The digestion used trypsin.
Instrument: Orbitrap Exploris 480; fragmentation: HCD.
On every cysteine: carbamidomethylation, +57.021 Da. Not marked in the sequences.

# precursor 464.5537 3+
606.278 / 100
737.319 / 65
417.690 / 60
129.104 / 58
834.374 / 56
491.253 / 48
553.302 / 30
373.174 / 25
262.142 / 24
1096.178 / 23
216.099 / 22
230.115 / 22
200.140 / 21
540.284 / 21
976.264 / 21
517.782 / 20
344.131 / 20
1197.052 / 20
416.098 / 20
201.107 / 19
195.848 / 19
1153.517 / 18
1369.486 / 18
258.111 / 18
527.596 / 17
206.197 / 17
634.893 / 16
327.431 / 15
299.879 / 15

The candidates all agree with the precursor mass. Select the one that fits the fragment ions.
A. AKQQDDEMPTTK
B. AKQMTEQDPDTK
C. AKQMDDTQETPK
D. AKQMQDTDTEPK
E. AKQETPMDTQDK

Best fit: E

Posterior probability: 0.99
Peak identities: y1-H2O 129.104; b2 200.140; int TQ 230.115; int QE 258.111; y2 262.142; int PMD 344.131; y3-NH3 373.174; y7 2+ 417.690; y4 491.253; b5-H2O 540.284; y5 606.278; y6 737.319; y7 834.374